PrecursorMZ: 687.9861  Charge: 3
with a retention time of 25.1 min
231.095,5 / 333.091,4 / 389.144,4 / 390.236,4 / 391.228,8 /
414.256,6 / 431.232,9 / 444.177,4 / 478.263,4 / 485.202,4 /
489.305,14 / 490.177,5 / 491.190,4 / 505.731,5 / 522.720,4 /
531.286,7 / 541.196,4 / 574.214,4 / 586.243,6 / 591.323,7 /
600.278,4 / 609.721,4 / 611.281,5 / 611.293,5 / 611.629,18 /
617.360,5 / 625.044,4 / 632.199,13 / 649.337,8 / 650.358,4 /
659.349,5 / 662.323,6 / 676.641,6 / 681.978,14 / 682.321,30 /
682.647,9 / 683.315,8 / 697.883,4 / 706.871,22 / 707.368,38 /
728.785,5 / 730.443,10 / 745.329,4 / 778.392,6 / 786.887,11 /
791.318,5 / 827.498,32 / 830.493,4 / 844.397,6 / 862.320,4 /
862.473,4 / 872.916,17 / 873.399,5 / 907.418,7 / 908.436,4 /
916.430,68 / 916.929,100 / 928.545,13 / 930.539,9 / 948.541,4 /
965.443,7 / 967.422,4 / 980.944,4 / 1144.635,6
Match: TESGDC[+57.0215]PGNTDTPIQVN[+0.9840]KK
Assignment confidence: high, 98%
Modifications: carbamidomethylation on C6 and deamidation on N17
Calculated monoisotopic mass: 2060.9321 Da
Backbone bonds with an ion: 13 of 18
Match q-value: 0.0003
Order not shown by the fragments: P7-N9, T10-D11, N17-K19
Explained peaks:
  231.095 b2
  390.236 y3
  414.256 y7^2+
  485.202 int PGNTD
  489.305 y4
  490.177 b5
  586.243 int PGNTDT
  617.360 y5
  632.199 b6-18
  649.337 y12-18^2+
  681.978 precursor-18^3+
  682.321 precursor-17^3+
  706.871 y13^2+
  707.368 y13^2+ isotope
  730.443 y6
  786.887 y14^2+
  827.498 y7
  844.397 y15^2+
  872.916 y16^2+
  907.418 y17-18^2+
  916.430 y17^2+
  916.929 y17^2+ isotope
  928.545 y8
  980.944 y18^2+
  1144.635 y10

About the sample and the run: Organism(s): Adineta vaga. Sample conditions: material: whole animal soluble protein extract. Digest: trypsin. Instrument | timsTOF Pro.